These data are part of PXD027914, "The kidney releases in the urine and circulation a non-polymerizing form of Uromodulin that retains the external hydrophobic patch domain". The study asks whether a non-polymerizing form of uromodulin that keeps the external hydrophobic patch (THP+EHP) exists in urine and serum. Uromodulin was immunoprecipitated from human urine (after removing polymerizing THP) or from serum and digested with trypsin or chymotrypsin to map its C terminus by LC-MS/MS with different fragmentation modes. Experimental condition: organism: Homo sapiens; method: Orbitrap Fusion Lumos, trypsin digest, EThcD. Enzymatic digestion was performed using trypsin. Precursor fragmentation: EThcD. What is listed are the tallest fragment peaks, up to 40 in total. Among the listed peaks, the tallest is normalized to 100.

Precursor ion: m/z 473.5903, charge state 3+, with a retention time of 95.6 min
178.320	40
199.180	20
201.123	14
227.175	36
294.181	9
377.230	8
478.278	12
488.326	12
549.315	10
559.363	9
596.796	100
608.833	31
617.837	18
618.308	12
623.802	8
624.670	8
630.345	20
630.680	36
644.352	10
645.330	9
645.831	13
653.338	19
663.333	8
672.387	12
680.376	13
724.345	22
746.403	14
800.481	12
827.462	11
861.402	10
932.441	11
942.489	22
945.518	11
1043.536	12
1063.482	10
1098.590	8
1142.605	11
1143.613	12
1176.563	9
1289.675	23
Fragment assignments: 294.18: y2, 596.80: y10(2+), 653.34: y11(2+), 377.23: z3, 478.28: z4, 724.35: z6, 861.40: z7, 932.44: z8, 1063.48: z9, 1176.56: z10, 227.18: b2, 488.33: c4, 559.36: c5, 827.46: c7, 942.49: c8, 1043.54: c9, 1142.61: c10, 1289.68: c11, 199.18: a2, 201.12: int TV, 1143.61: c10 isotope
Top hit: ILLMAHMDTVFK (99%)
PTMs: none
Error: +2.0 ppm
Matched intensity: 57%
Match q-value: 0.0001
Residues whose order the peaks leave open: none